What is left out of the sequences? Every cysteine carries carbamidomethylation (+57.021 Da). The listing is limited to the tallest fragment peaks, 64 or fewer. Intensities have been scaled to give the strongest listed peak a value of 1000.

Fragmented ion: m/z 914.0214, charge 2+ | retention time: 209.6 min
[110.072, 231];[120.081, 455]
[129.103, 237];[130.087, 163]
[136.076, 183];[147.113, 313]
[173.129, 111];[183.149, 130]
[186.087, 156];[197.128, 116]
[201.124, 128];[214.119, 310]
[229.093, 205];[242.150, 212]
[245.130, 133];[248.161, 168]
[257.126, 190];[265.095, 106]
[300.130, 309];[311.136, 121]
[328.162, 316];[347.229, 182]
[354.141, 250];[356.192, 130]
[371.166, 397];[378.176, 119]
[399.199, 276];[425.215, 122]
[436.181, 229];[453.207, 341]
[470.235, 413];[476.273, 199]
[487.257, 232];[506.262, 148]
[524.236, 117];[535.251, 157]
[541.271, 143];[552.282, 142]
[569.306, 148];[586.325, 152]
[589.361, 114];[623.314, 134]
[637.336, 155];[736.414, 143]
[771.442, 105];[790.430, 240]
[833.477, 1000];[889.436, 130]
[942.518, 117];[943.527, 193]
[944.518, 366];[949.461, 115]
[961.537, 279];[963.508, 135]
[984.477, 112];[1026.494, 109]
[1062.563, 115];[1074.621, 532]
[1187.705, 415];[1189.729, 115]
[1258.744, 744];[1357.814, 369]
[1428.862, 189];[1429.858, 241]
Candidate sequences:
1. VNNAAVALLQPFLEVTK - confident, 99%
Mods: none
Elemental formula: C84H139N21O24
Precursor error: -1.1 ppm
Bond coverage: 14 of 16
From protein: L-xylulose reductase (DCXR, Q7Z4W1)
Organism: Homo sapiens
Order taken from the database: V1-N2, P11-F12
Peak labels:
- y(7), 833.477
- y(11), 1258.744
- y(9), 1074.621
- imm. F, 120.081
- y(10), 1187.705
- b(5), 470.235
- NNAA internal, 371.166
- y(12), 1357.814
- y(8)-NH3, 944.518
- b(5)-NH3, 453.207
- b(3), 328.162
- y(1), 147.113
- b(2), 214.119
- NNA internal, 300.130
- y(8), 961.537
- b(4), 399.199
- y(1)-H2O, 129.103
- PFLE internal, 487.257
- LQ internal, 242.150
- NN internal, 229.093
- y(4), 476.273
- y(8)-H2O, 943.527
- NAA internal, 257.126
- y(3), 347.229
- y(2), 248.161
- y(1)-NH3, 130.087
- NA internal, 186.087
- PFLEV internal, 586.325
- b(6), 569.306
- b(6)-NH3, 552.282
- b(7)-NH3, 623.314
- PF internal, 245.130
- NAAV internal, 356.192
- VT internal, 201.124
- b(3)-NH3, 311.136
- y(5), 589.361
- VT-CO internal, 173.129

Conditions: The origin of the sample is Homo sapiens. Spectra were acquired by HCD fragmentation.